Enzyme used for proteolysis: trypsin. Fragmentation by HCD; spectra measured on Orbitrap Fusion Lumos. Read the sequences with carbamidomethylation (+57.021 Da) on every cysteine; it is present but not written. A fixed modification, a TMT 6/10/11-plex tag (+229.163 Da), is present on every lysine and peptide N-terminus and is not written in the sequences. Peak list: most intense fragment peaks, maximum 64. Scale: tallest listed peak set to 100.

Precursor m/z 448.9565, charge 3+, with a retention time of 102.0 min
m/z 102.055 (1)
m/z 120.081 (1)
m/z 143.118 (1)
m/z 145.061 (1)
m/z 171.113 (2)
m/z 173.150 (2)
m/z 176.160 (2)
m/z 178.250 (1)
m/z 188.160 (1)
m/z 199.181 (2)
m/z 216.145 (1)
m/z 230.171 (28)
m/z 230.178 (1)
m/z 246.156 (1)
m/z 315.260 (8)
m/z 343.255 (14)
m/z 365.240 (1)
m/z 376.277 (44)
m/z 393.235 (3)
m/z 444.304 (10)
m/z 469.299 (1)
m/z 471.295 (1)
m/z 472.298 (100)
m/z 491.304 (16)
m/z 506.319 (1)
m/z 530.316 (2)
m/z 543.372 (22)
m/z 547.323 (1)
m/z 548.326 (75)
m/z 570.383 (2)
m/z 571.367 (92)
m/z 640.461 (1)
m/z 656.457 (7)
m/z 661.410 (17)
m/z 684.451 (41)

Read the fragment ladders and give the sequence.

Taking the precursor at m/z 448.9565 with its charge of 3+, we get a neutral mass of 1343.848 Da.

y ladder as read from the C-terminus, with water plus a proton (19.018) as the base:
y1 376.277: +357.259 = K(+229.16)
y2 491.304: +115.027 = D
y3 548.326: +57.022 = G
y4 661.410: +113.084 = L/I
Gap from the last y ion to MH+: 683.44 = an unread stretch

b ions: N-terminus first, starting mass one proton (1.007):
b1 343.255: +342.248 = L/I with the terminal +229.16
b2 472.298: +129.043 = E
b3 571.367: +99.069 = V
b4 684.451: +113.084 = L/I

We match the spectrum to IEVLLGDK, calculated mass 1343.843 Da. Caveat: nothing in these steps tells L from I.

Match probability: 99%
Peak identities: b2 472.298, b3 571.367, y3 548.326, y1 376.277, b4 684.451, intact tag 230.171, a3 543.372, y4 661.410, y2 491.304, b1 343.255, a2 444.304, a1 315.260, a4 656.457, internal LG 171.113, y3-H2O 530.316, imm E 102.055, y2^2 246.156, internal LG-CO 143.118